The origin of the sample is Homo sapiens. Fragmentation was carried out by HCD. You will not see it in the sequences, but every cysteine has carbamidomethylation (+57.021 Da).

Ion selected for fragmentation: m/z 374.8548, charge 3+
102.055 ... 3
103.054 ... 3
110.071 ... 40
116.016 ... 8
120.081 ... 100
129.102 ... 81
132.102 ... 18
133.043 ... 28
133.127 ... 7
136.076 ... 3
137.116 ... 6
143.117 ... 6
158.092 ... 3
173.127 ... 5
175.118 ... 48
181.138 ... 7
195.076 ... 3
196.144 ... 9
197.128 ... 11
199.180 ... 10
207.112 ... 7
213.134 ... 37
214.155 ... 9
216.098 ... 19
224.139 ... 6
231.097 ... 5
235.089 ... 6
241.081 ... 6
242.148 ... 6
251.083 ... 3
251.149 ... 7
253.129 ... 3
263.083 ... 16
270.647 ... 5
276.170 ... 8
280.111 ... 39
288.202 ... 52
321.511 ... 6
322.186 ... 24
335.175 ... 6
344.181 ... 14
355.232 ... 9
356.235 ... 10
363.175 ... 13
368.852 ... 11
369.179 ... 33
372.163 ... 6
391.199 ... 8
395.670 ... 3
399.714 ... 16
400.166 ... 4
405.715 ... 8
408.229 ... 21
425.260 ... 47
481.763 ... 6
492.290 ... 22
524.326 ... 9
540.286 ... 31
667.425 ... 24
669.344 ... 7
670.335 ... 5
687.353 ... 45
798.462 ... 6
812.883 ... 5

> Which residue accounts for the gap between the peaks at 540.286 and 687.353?
A residue mass of 147.068, that of phenylalanine (F), matches the observed gap of 147.067.

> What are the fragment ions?
imm H = 110.07, imm F = 120.08, a1 = 133.04, y1-NH3 = 158.09, y1 = 175.12, y3++ = 213.13, int. HL = 251.15, y4++ = 270.65, int. FK = 276.17, a2 = 280.11, y2 = 288.20, y7+++ = 321.51, y5-H2O++ = 335.18, y5++ = 344.18, p-H2O+++ = 368.85, p-NH3+++ = 369.18, int. KFD = 391.20, y6-NH3++ = 399.71, y6++ = 408.23, y3 = 425.26, y7++ = 481.76, y4 = 540.29, y5-H2O = 669.34, y5-NH3 = 670.34, y5 = 687.35

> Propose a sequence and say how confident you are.
  CFKFDHLR - very strong, 99%